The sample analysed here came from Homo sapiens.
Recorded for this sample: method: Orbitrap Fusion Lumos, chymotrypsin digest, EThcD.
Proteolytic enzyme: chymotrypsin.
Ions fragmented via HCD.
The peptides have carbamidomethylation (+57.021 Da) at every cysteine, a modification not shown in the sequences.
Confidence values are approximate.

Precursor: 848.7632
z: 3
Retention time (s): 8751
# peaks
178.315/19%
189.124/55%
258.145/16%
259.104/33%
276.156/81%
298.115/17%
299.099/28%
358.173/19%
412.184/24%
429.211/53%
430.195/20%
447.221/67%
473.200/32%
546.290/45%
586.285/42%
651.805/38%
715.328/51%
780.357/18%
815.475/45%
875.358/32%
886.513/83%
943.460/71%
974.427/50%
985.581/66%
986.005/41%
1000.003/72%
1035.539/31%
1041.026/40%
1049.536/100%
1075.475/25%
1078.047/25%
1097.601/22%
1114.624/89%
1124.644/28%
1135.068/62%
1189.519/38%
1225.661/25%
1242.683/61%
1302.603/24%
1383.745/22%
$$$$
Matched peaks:
189.12  y2
276.16  y3
447.22  y5
546.29  y6
815.48  y8
886.51  y9
985.58  y10
1114.62  y11
1242.68  y12
358.17  b3
473.20  b4
586.29  b5
715.33  b6
875.36  b7
974.43  b8
1075.48  b9
1189.52  b10
1302.60  b11
651.81  b11++
780.36  b13++
943.46  b16++
1000.00  b17++
1049.54  b18++
1078.05  b19++
1135.07  b20++
258.15  y3-H2O
429.21  y5-H2O
430.20  y5-NH3
1097.60  y11-NH3
1225.66  y12-NH3
1041.03  b18-NH3++
259.10  internal GNS
Candidates, best first:
  DNKDLECVTNLQEVARIVGNSGL [almost certain, 99%]
Mods: only the fixed ones
Formula: C105H178N32O39S
Theoretical neutral mass: 2543.2650 Da
Explained intensity: 88%
Bond coverage: 19 of 22
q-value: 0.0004
Organism: Homo sapiens
Order not shown by the fragments: D1-K3, G22-L23